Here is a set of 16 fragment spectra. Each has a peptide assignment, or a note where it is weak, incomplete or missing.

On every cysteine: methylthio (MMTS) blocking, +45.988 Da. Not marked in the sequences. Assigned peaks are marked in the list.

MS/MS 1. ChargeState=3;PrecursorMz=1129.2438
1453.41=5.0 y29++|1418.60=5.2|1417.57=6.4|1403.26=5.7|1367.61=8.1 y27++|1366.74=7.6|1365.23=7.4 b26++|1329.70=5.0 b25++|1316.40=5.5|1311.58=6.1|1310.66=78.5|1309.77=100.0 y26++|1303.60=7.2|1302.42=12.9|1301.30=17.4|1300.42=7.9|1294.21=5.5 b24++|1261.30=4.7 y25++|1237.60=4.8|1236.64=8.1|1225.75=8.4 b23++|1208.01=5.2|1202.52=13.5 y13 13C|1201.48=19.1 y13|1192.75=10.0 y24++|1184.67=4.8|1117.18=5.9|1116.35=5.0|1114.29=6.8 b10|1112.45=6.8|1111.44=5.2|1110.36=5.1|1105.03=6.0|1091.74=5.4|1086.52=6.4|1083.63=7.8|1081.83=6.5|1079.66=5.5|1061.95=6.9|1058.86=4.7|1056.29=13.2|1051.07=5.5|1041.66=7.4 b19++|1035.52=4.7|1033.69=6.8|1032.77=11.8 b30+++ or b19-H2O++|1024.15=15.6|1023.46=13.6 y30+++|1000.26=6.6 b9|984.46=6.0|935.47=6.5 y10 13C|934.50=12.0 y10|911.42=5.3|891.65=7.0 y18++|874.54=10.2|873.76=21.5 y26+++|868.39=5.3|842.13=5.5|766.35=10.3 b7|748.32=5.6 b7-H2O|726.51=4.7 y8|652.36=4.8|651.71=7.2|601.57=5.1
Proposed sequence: TVDYTADPHNGFNAVVHKDTPAVHAAPAVVAAK with an M+2 precursor
Estimated confidence: 95%

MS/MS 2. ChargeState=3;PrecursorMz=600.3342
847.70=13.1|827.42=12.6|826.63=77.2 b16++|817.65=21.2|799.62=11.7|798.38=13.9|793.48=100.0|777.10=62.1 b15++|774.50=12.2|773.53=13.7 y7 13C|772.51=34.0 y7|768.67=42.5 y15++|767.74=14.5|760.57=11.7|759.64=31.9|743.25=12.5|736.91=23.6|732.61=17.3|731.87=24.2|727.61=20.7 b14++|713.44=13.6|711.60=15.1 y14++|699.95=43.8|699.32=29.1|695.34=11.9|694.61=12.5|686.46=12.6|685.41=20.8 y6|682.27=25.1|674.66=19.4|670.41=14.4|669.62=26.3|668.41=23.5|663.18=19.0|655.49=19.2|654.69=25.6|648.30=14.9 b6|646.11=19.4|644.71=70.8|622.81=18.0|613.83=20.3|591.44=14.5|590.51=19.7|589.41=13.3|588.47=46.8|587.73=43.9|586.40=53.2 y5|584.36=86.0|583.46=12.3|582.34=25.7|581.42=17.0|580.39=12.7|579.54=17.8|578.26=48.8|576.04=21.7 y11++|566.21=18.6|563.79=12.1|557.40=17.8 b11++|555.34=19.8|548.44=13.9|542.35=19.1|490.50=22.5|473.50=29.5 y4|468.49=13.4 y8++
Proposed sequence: VYNLGTGTGYSVLQVVK with an M+1 precursor
Estimated confidence: 99%

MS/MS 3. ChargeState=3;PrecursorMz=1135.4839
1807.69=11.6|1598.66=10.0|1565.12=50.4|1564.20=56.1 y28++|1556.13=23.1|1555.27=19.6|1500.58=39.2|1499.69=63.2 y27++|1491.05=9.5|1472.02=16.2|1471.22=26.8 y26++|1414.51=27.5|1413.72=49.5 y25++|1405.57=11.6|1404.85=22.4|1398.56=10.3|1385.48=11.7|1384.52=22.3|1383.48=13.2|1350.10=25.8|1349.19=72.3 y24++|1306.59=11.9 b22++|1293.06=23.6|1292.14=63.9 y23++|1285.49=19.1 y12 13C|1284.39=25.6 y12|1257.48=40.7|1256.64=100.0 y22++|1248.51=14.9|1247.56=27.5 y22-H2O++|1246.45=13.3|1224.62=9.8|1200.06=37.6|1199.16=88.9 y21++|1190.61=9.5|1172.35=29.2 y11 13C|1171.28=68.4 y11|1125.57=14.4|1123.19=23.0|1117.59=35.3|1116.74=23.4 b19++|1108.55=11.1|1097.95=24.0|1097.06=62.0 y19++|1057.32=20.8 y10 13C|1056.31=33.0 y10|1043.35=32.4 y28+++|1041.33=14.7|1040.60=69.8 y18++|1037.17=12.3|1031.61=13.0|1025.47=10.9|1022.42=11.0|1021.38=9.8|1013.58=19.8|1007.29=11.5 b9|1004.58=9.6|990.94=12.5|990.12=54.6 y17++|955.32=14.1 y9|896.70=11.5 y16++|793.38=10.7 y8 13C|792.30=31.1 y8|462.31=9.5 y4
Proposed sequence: FEEGDENADGFLTWEEHLIDTYGSADADEK with an M+1 precursor
Estimated confidence: 98%

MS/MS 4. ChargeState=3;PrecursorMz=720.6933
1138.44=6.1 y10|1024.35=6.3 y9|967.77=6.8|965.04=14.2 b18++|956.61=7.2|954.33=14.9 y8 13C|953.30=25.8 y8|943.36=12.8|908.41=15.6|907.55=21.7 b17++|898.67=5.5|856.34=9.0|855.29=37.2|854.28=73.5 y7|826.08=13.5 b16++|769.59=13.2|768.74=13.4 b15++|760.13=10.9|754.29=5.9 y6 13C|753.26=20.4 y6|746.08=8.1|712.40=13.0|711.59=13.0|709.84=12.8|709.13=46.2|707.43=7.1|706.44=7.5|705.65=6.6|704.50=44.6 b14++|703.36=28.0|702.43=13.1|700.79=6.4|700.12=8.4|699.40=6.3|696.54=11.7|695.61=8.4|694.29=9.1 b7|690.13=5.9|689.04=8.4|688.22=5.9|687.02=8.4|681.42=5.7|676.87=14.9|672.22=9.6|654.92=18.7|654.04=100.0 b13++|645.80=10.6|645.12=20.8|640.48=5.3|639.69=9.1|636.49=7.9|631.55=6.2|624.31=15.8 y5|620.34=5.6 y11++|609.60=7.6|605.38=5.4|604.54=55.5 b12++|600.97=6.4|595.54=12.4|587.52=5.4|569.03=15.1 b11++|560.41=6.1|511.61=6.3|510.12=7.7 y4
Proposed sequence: KPKPAGDINTNAVTENYN[+0.9840]GR
Estimated confidence: 95%

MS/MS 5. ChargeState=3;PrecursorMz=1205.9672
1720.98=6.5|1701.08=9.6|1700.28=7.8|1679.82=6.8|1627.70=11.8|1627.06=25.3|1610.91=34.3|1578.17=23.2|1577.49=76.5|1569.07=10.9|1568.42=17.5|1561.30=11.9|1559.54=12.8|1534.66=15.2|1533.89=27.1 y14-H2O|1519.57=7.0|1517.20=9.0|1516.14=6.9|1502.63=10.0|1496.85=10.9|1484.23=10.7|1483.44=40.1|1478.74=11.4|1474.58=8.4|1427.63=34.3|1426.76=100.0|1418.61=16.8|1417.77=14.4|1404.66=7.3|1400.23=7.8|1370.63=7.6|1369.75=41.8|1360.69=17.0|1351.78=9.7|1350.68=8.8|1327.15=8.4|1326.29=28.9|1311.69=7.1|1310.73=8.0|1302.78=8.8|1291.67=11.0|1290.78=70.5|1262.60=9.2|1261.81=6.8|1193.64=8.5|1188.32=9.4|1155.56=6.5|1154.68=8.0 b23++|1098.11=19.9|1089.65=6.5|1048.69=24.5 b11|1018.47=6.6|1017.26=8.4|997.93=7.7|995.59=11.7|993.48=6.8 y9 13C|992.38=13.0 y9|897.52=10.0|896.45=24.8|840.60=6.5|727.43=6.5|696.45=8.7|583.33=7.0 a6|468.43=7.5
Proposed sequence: LSSGHEIPAVGLGTASIKLTEMDEAIANALEVGYR with an M+3 precursor
Estimated confidence: 40%
Other possibilities: none of these - 60%

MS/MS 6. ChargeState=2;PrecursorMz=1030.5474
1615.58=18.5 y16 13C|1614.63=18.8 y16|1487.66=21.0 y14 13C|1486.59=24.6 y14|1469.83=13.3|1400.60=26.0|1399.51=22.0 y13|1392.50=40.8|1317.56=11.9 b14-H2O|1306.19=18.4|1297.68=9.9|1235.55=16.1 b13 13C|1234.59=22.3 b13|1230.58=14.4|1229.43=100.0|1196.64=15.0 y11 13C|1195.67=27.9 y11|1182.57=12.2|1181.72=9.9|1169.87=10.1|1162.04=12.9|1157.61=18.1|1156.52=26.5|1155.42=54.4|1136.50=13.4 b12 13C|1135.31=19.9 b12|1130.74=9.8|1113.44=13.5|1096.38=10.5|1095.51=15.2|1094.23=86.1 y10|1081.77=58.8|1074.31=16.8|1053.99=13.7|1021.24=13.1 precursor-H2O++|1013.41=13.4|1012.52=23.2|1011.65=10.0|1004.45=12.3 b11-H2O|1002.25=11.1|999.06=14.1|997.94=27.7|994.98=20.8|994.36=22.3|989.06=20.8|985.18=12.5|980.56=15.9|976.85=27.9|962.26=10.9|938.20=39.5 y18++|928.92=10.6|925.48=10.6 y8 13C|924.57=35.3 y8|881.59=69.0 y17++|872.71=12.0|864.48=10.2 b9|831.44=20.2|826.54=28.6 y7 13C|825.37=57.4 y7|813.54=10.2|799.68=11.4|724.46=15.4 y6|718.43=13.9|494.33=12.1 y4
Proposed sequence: IAIFGASGM[+15.9949]TGLVTTEYALK with an M+1 precursor
Estimated confidence: 99%

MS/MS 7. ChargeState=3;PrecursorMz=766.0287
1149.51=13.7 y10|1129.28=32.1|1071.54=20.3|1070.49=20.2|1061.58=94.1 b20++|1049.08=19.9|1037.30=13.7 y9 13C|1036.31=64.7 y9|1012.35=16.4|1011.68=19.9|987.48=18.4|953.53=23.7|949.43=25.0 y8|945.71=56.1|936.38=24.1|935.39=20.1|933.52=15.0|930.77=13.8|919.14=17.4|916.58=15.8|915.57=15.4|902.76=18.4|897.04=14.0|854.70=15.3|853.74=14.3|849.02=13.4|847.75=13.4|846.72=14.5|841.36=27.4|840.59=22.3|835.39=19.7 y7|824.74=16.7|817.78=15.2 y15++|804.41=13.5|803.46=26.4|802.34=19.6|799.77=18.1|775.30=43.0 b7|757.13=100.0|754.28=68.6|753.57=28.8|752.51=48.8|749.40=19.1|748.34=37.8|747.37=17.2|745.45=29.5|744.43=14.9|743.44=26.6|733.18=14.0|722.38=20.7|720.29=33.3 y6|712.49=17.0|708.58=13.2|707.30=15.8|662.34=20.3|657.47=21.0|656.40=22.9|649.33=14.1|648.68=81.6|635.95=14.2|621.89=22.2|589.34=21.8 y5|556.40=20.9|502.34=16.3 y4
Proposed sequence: VDGFQDLPSTSISNDMSEVVR
Estimated confidence: 99%

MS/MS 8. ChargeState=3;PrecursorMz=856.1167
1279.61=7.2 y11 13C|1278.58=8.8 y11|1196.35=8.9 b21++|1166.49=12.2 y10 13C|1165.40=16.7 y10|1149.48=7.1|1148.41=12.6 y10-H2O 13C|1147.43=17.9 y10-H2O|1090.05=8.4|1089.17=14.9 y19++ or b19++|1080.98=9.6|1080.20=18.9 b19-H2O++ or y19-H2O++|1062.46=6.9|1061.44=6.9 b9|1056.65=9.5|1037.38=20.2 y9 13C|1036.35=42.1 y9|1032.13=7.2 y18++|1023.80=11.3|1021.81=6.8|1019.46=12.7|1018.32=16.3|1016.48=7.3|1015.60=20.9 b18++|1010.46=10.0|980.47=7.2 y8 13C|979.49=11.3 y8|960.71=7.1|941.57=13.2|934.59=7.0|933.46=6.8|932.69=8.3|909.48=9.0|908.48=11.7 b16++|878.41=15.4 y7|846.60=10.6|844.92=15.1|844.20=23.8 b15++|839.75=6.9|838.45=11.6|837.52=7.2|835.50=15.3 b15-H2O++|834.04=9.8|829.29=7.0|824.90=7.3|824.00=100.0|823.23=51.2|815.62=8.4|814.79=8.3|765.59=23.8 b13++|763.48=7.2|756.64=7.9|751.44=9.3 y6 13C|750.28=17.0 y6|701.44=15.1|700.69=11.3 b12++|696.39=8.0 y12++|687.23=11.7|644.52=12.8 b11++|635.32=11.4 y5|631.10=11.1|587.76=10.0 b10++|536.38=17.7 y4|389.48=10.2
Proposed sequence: FIKNPTPCNILLEGTQDVFTLR with an M+1 precursor
Estimated confidence: 99%

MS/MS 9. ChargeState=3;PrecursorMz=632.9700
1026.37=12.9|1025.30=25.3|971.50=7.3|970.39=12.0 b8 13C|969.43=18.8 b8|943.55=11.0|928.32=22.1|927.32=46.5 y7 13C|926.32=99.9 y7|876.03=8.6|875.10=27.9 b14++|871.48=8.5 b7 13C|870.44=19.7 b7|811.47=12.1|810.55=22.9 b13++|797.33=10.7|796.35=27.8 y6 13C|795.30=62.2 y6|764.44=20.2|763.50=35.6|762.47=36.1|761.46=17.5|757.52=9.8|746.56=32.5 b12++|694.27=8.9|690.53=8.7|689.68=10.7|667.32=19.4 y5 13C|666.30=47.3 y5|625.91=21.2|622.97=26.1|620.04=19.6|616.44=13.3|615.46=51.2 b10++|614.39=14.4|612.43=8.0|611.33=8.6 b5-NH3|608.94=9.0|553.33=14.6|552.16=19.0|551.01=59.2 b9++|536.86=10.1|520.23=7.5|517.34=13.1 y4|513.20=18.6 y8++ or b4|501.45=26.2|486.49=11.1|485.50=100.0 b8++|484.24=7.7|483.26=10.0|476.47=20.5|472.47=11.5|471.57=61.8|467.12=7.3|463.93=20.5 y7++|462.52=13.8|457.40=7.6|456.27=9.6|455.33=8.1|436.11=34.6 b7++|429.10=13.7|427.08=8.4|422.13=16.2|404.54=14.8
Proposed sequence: RKEVDELVMECLQEK with an M+2 precursor
Estimated confidence: 98%

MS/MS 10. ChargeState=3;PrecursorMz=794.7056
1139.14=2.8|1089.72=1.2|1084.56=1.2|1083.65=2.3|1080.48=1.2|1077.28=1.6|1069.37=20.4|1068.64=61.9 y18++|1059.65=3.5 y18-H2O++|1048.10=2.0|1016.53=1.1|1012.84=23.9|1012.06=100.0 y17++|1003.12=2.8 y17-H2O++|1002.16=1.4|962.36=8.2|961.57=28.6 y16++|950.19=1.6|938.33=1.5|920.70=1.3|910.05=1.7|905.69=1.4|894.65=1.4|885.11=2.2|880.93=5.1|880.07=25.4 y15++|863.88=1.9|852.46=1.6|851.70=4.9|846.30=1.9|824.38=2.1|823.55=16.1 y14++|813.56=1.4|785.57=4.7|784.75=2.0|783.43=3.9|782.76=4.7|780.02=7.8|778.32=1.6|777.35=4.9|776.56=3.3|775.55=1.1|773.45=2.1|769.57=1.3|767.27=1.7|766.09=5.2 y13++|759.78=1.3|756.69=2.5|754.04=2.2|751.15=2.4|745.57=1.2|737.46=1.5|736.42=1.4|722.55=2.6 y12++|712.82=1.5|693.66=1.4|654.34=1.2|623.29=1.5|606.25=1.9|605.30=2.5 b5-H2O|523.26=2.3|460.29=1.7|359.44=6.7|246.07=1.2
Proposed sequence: NMITYIDSGYGFSEELEKER with an M+1 precursor
Estimated confidence: 90%

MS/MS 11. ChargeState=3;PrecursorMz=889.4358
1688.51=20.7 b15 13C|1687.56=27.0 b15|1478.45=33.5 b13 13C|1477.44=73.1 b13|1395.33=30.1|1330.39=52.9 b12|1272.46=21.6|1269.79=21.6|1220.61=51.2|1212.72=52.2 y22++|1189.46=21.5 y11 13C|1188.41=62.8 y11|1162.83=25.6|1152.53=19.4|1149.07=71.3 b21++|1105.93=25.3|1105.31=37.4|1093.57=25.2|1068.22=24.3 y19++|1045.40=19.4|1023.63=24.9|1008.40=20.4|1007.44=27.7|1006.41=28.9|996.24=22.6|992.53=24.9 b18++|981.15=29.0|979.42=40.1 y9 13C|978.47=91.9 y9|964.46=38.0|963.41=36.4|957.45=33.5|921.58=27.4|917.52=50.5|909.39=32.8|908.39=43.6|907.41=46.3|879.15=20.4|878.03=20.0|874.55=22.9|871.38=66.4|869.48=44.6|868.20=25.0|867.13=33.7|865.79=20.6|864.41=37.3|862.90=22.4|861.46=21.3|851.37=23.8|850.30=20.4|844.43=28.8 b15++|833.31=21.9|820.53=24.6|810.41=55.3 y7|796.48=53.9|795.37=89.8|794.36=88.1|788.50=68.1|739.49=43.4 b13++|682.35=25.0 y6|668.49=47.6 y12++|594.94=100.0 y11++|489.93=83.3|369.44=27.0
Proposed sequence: LQAMSPEDTEDLFPLPAQGQQPPR with an M+1 precursor
Estimated confidence: 90%

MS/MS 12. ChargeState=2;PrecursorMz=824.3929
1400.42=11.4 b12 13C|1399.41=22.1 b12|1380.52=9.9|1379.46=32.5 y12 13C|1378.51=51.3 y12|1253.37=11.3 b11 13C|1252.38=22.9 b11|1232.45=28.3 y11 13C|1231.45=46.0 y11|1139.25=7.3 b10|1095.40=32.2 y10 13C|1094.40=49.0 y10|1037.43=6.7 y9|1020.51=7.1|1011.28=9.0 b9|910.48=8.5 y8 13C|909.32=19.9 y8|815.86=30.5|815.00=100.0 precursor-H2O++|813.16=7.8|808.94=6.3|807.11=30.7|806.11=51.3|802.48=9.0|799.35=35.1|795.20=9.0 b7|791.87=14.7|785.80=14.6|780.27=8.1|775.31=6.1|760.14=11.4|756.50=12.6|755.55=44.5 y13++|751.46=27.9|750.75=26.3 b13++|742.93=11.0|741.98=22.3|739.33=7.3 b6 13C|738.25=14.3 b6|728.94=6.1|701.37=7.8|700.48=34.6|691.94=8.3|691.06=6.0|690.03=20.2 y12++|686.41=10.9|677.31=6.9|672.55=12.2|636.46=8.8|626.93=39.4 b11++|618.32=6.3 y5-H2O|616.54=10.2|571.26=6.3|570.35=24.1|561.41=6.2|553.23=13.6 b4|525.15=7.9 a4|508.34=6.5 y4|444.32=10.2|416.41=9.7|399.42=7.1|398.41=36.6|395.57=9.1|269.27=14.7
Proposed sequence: HMFHGQGSEQLFTK with an M+1 precursor
Estimated confidence: 99%

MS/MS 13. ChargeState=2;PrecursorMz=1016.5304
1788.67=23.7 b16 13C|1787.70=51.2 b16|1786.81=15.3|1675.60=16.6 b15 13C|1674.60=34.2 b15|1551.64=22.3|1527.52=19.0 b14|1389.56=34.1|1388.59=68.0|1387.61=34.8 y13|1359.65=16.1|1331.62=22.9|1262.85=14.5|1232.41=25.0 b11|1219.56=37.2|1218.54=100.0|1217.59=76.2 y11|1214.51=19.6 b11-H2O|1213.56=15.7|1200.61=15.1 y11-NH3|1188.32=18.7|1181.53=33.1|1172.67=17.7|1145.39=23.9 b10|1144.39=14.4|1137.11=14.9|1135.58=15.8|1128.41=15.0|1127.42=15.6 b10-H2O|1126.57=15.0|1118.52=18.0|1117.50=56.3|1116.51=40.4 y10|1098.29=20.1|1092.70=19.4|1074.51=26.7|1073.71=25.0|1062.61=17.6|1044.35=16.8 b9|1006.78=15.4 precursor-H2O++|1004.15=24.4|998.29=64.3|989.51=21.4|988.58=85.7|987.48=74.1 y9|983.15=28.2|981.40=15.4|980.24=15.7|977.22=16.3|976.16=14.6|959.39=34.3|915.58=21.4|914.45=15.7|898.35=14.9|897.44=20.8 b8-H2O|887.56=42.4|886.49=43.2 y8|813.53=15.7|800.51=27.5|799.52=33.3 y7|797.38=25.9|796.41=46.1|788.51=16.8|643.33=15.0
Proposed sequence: FFN[+0.9840]AYGLTETSPVVFLPK with an M+1 precursor
Estimated confidence: 90%

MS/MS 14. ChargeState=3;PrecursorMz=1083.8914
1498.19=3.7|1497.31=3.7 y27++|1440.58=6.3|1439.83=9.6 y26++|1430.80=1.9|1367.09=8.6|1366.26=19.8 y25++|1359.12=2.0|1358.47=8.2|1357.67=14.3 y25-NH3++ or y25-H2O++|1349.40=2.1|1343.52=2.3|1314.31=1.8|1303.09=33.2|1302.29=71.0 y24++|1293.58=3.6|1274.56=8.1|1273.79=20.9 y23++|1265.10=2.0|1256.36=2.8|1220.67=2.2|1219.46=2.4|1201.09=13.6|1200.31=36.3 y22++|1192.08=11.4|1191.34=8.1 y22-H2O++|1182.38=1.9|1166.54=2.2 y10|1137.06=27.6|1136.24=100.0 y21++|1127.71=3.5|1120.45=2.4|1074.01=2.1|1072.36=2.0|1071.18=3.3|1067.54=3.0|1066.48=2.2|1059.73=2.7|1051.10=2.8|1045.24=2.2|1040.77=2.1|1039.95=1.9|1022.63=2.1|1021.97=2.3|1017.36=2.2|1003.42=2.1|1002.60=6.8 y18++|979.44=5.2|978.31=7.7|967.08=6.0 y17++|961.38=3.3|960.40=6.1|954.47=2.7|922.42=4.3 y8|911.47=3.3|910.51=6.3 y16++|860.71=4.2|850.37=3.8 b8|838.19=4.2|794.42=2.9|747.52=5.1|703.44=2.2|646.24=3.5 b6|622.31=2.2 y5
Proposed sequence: LAADFQGFQPGLAIVQVGNREDSNVYIQAK with an M+1 precursor
Estimated confidence: 98%

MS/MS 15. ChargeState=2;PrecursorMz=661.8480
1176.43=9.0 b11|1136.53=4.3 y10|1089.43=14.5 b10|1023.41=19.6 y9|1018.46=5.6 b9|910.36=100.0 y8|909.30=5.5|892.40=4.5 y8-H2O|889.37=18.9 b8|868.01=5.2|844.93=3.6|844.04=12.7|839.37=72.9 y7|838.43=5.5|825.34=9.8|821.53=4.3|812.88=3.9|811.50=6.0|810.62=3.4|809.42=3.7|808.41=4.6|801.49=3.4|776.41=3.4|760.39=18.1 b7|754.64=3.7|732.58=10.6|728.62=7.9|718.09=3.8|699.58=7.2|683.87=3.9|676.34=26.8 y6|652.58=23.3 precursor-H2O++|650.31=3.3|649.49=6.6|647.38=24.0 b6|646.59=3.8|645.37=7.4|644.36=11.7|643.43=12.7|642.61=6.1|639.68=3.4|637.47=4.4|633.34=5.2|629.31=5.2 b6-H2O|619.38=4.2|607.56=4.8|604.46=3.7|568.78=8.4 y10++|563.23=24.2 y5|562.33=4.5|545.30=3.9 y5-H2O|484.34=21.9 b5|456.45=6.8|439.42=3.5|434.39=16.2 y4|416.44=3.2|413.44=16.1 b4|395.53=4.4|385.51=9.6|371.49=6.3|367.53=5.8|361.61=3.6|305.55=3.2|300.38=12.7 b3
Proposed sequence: ADLIAYIEQ[+0.9840]ASK
Estimated confidence: 99%

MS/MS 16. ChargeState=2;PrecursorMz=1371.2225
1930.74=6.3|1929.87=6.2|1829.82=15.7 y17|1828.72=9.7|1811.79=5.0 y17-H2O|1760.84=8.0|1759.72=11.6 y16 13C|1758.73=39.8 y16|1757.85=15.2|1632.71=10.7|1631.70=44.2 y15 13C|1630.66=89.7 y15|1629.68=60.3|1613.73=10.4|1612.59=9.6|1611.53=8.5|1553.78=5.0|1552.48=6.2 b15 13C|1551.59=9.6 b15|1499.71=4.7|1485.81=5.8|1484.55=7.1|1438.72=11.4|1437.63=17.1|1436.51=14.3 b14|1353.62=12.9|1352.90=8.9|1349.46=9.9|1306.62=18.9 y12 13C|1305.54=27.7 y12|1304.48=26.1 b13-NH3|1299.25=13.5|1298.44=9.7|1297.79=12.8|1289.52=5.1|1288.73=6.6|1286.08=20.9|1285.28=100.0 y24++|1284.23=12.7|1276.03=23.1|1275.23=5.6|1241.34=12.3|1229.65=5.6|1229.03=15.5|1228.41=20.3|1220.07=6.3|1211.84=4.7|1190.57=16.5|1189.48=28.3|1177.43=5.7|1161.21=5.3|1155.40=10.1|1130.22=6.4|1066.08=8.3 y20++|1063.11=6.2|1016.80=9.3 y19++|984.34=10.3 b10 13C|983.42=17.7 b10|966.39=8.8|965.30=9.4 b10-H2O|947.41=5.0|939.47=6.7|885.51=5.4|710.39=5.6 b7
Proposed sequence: GDLPVEVTTAKPLDDASKQ[+0.9840]ELMAALK
Estimated confidence: 55%
Other possibilities: GDLPVEVTTAKPLDDASKQELMAALK with an M+1 precursor - 25%; none of these - 20%
Either deamidation, or the instrument picked a heavier isotope.

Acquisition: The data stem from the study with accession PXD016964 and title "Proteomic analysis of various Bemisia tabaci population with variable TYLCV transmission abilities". Biological source: Bemisia tabaci. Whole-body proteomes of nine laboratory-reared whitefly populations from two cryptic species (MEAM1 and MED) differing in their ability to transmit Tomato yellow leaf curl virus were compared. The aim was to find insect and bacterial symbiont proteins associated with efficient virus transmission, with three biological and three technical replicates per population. Sample conditions: material: whole adult insects; medium: cotton seedlings. Digestion enzyme: trypsin. Analysis was carried out on LTQ Orbitrap Velos. The fragment scans are low resolution (about ±0.5 m/z).